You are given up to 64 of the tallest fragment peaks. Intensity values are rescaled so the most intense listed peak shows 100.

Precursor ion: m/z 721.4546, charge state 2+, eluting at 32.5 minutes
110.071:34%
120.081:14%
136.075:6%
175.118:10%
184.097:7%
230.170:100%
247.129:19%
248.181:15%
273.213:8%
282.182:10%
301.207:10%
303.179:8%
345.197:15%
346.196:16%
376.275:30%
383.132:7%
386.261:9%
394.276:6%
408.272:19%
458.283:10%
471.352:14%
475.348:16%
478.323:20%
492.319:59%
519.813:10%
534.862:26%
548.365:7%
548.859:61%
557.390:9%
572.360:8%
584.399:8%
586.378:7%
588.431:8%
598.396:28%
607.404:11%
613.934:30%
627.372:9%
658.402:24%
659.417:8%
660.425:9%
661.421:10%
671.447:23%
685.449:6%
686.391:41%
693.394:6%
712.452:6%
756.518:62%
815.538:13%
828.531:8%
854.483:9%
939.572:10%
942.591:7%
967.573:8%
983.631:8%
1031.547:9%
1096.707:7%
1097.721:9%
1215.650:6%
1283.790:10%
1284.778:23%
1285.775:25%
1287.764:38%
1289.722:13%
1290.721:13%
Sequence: [TMT6plex]-DLK[Succinyl]PAIVK[TMT6plex]
Est. probability: 0.90
Chemical formula: C61[13C]8H118N12[15N]2O18
Calculated monoisotopic mass: 1440.8958 Da
Mass error: -0.8 ppm
Matched peaks: y1 376.275; y2 475.348; y3 588.431; y5 756.518; y7 1097.721; b1 345.197; b2 458.283; b3 686.391; b5 854.483; b6 967.573; a3 658.402; a6 939.572; p-H2O²⁺ 712.452; internal-PAI 282.182; intact tag 230.170

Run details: The material is from Homo sapiens. Cleavage enzyme: trypsin. Setup: Orbitrap Exploris 480, HCD.